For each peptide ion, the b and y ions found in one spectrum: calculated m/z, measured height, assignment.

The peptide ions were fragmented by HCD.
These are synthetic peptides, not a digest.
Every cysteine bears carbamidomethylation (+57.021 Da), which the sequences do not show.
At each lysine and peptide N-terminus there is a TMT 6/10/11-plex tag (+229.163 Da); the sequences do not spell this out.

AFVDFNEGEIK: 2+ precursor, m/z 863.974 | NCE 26
301.207(45) [b1+]
376.276(64) [y1+]
448.276(39) [b2+]
489.360(37) [y2+]
547.344(38) [b3+]
618.402(5) [y3+]
662.371(100) [b4+]
675.424(38) [y4+]
713.874(1) [y10++]
804.466(14) [y5+]
809.440(17) [b5+]
918.509(21) [y6+]
923.482(11) [b6+]
1052.525(21) [b7+]
1065.578(59) [y7+]
1109.547(5) [b8+]
1180.605(27) [y8+]
1238.589(23) [b9+]
1279.673(15) [y9+]
1351.673(17) [b10+]
1426.742(16) [y10+]

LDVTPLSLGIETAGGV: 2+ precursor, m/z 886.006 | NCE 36
118.086(4) [y1+]
175.108(8) [y2+]
232.129(10) [y3+]
303.166(5) [y4+]
343.254(6) [b1+]
404.214(5) [y5+]
458.281(22) [b2+]
533.257(1) [y6+]
557.350(25) [b3+]
658.397(100) [b4+]
755.450(3) [b5+]
868.534(44) [b6+]
955.566(40) [b7+]
1068.650(15) [b8+]
1125.672(64) [b9+]
1238.756(10) [b10+]
1367.798(4) [b11+]

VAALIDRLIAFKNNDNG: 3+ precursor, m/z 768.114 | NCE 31
329.239(67) [b1+]
400.276(28) [b2+]
471.313(28) [b3+]
484.808(44) [b7++]
541.350(11) [b8++]
584.397(39) [b4+]
597.892(17) [b9++]
697.481(22) [b5+]
745.917(100) [y11++]
812.508(50) [b6+]
859.973(6) [y13++]
890.453(11) [y6+]
952.034(11) [y15++]
987.552(33) [y16++]
1108.558(17) [y8+]
1221.642(6) [y9+]
1334.727(11) [y10+]

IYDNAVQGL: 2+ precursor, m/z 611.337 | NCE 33
132.102(11) [y1+]
189.123(8) [y2+]
317.182(12) [y3+]
343.254(6) [b1+]
506.318(5) [b2+]
621.345(16) [b3+]
735.387(37) [b4+]
806.425(100) [b5+]
905.493(49) [b6+]
1033.552(5) [b7+]
1090.573(2) [b8+]

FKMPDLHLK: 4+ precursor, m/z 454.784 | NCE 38
313.713(19) [y3++]
367.752(6) [b2++]
370.255(5) [y4++]
376.276(29) [y1+]
377.239(1) [b1+]
433.272(9) [b3++]
489.360(42) [y2+]
539.312(100) [b5++]
595.854(12) [b6++]
626.419(3) [y3+]